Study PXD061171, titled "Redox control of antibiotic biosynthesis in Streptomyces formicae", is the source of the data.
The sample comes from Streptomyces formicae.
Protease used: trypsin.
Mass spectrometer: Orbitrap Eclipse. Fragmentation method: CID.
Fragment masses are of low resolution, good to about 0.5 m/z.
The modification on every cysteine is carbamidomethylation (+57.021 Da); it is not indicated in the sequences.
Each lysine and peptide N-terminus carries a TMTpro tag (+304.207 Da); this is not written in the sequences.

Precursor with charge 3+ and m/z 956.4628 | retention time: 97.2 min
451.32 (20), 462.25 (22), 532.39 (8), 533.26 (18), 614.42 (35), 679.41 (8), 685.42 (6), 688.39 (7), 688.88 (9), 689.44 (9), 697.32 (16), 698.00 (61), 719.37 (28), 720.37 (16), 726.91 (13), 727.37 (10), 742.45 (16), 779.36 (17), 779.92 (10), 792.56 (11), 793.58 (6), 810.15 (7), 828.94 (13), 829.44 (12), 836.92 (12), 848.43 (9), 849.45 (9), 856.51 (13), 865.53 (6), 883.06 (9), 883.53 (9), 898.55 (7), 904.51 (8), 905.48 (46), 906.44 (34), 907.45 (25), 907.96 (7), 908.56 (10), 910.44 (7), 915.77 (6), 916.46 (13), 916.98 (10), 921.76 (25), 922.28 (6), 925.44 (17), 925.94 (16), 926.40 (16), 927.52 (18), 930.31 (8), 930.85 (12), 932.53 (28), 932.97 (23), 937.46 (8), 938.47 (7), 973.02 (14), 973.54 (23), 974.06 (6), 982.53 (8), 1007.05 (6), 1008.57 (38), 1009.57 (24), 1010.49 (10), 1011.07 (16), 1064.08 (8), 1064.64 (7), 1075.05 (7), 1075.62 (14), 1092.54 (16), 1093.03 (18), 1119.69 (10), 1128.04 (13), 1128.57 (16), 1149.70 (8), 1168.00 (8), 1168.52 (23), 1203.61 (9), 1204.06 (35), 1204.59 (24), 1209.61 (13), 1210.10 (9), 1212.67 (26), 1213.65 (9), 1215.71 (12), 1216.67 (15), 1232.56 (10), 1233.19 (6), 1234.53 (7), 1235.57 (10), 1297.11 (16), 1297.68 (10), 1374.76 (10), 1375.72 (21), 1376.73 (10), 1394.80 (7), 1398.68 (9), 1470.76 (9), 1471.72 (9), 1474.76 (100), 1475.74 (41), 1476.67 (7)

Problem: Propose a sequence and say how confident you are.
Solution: VQFLDTPDSYYDTLGEWAGETR - almost certain

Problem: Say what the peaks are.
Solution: y4 at 462.25 | b2 at 532.39 | y5 at 533.26 | b3 at 679.41 | y6 at 719.37 | y6 iso1 at 720.37 | b4 at 792.56 | b4 iso1 at 793.58 | y7 at 848.43 | y8 at 905.48 | y8 iso1 at 906.44 | b13-H2O(2+) at 916.46 | b13(2+) at 925.44 | y16(2+) at 930.31 | b6 at 1008.57 | b6 iso1 at 1009.57 | b16(2+) at 1075.05 | y10 at 1119.69 | y20(2+) or b17(2+) at 1168.52 | b18(2+) at 1204.06 | y21(2+) or b19(2+) at 1232.56 | y11 at 1234.53 | b10 at 1470.76 | b10 iso1 at 1471.72

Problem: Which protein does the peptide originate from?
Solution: 4-hydroxyphenylpyruvate dioxygenase (KY5_3070c, A0A291Q949), residues 293 to 314.